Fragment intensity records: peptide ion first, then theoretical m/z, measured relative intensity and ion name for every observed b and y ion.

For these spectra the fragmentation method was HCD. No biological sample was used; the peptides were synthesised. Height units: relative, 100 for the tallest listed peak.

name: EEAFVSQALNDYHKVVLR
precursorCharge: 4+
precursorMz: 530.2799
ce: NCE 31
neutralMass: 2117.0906
productMz: [664.378, 572.317, 628.859, 771.923, 457.782, 614.435, 486.340, 515.296, 728.407, 477.198, 330.130, 387.271, 576.266, 751.494, 175.119, 821.457, 376.250, 914.557, 259.092, 288.203, 1143.627, 419.575, 514.951, 1029.584, 485.940, 547.974, 791.357, 862.394, 443.254, 1256.711]
height: [100, 60, 55, 36, 15, 14, 13, 13, 13, 12, 10, 10, 10, 10, 9, 7, 6, 6, 5, 4, 4, 3, 3, 3, 2, 2, 2, 2, 1, 1]
label: ["y11++", "y9++", "y10++", "y13++", "y7++", "y5", "y4", "y8++", "y12++", "b4", "b3", "y3", "b5", "y6", "y1", "y14++", "y6++", "y7", "b2", "y2", "y9", "y10+++", "y13+++", "y8", "y12+++", "y14+++", "b7", "b8", "y11+++", "y10"]

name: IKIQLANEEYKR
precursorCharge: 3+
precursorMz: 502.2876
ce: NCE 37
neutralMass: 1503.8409
productMz: [175.119, 909.442, 1022.527, 466.277, 595.320, 838.405, 242.186, 724.362, 303.214, 355.270, 419.706, 455.225, 483.329, 511.767, 1150.585, 233.642, 575.796, 632.338, 696.386, 362.685, 596.413, 1263.669, 298.164, 667.450, 298.710]
height: [100, 78, 71, 69, 56, 51, 47, 35, 28, 19, 19, 19, 17, 17, 15, 12, 11, 10, 8, 6, 4, 4, 3, 3, 1]
label: ["y1", "y7", "y8", "y3", "y4", "y6", "b2", "y5", "y2", "b3", "y6++", "y7++", "b4", "y8++", "y9", "y3++", "y9++", "y10++", "y11++", "y5++", "b5", "y10", "y4++", "b6", "b5++"]

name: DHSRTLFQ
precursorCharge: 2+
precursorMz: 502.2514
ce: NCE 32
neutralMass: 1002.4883
productMz: [751.410, 147.076, 253.093, 710.358, 355.683, 857.426, 294.145, 429.217, 299.141, 444.738, 597.274, 664.378, 496.226]
height: [100, 78, 73, 55, 40, 39, 33, 21, 20, 19, 16, 14, 7]
label: ["y6", "y1", "b2", "b6", "b6++", "b7", "y2", "b7++", "b5++", "y7++", "b5", "y5", "b4"]

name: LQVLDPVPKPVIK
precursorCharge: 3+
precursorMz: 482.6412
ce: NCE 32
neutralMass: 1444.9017
productMz: [681.466, 242.150, 439.297, 456.318, 877.587, 341.237, 496.811, 602.887, 147.113, 553.353, 569.329, 992.614, 260.197, 780.534, 390.771, 584.413, 666.382, 1105.698, 454.302, 666.916]
height: [100, 66, 66, 45, 30, 24, 19, 14, 12, 12, 10, 10, 8, 4, 3, 3, 3, 3, 2, 2]
label: ["y6", "b2", "y8++", "y4", "y8", "y6++", "y9++", "y11++", "y1", "y10++", "b5", "y9", "y2", "y7", "y7++", "y5", "b6", "y10", "b4", "y12++"]

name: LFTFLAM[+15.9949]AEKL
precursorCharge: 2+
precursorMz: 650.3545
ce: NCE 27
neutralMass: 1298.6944
productMz: [1039.549, 261.160, 678.349, 791.433, 938.502, 362.207, 260.197, 584.807, 607.312, 1186.618, 460.277, 520.278, 509.276, 389.239, 622.360, 693.397, 593.812, 1168.607, 132.102, 469.754, 840.432, 911.470]
height: [100, 52, 45, 44, 41, 25, 18, 18, 13, 11, 8, 8, 6, 4, 4, 4, 3, 3, 2, 2, 2, 2]
label: ["y9", "b2", "y6", "y7", "y8", "b3", "y2", "b10++", "y5", "y10", "y4", "y9++", "b4", "y3", "b5", "b6", "y10++", "b10", "y1", "y8++", "b7", "b8"]